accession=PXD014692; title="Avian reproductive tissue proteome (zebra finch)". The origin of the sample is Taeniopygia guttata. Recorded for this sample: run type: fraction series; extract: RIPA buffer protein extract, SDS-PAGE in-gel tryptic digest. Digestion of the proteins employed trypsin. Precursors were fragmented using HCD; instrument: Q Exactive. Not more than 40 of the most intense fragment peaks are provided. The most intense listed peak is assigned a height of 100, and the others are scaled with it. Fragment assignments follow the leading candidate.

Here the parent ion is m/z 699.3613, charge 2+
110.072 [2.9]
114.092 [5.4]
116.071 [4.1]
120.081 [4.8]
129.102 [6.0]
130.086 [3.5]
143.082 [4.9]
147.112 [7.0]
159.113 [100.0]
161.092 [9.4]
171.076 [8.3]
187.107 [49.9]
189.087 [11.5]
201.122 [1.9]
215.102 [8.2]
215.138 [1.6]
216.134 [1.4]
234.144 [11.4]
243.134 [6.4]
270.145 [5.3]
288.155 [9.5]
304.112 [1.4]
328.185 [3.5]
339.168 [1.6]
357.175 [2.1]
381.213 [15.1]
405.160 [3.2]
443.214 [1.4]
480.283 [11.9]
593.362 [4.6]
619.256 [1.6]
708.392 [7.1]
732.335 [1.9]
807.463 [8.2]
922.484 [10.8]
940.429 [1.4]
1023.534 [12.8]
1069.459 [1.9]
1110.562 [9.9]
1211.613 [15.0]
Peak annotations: 147.112 y1 | 234.144 y2 | 381.213 y3 | 480.283 y4 | 593.362 y5 | 708.392 y6 | 807.463 y7 | 922.484 y8 | 1023.534 y9 | 1110.562 y10 | 1211.613 y11 | 187.107 b2 | 288.155 b3 | 129.102 y1-H2O | 130.086 y1-NH3 | 216.134 y2-H2O | 270.145 b3-H2O | 357.175 b4-H2O | 159.113 a2 | 161.092 int(TS-CO) | 171.076 int(TS-H2O) | 189.087 int(TS) | 201.122 int(VT) | 215.102 int(DV) | 304.112 int(STD) | 328.185 int(VDI) | 405.160 int(TSTD) | 443.214 int(DVDI) | 120.081 imm(F)
Proposed sequence: SVTSTDVDIVFSK
Chance of being right: 99%
Chemical formula: C61H100N14O23 | Calculated mass: 1396.7086 Da | Intensity explained: 91% | Backbone bonds with an ion: 11 of 12 | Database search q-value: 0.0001 | Protein's organism: Taeniopygia guttata | Precursor neutral mass: 1396.708 Da